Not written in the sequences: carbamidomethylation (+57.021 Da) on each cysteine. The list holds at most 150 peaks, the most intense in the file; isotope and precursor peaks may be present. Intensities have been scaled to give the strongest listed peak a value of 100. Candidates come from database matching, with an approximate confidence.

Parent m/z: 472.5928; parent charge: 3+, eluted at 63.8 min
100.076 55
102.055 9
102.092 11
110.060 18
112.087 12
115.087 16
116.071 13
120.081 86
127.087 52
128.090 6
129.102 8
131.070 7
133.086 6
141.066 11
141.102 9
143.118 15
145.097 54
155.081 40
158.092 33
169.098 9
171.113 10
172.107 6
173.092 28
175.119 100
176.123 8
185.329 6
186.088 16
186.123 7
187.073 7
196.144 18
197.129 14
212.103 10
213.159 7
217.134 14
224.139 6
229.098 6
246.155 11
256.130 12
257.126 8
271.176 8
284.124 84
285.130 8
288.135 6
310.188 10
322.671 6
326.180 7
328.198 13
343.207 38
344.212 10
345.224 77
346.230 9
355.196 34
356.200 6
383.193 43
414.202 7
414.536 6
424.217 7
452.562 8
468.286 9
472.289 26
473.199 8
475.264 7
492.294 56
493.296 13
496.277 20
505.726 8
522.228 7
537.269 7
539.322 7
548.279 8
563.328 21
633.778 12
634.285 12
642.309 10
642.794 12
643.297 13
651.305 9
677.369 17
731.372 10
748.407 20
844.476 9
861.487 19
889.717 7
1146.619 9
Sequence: ATPADVLANAFGLR, leaning; alternatively ASPAEVLANAFGLR, doubtful
Fragment assignments under the best match:
Imm-R-17 112.087
Imm-F 120.081
int(PA-28) 141.102
int(GL-28) 143.118
a(2) 145.097
b(2)-18 155.081
y(1)-17 158.092
int(PA) 169.098
int(GL) 171.113
b(2) 173.092
y(1) 175.119
y(1)+i 176.123
int(AN) 186.088
int(AD) 187.073
int(VL) 213.159
int(ANA) 257.126
y(2)-17 271.176
int(PAD) 284.124
int(PAD)+i 285.130
y(3)-17 328.198
y(3) 345.224
y(3)+i 346.230
int(PADV) 383.193
y(4)-17 475.264
y(4) 492.294
y(4)+i 493.296
int(PADVL) 496.277
b(6)-18 537.269
y(5) 563.328
y(6) 677.369
y(7)-17 731.372
y(7) 748.407
y(8)-17 844.476
y(8) 861.487
y(11) 1146.619

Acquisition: Protease: trypsin. Fragmentation = HCD.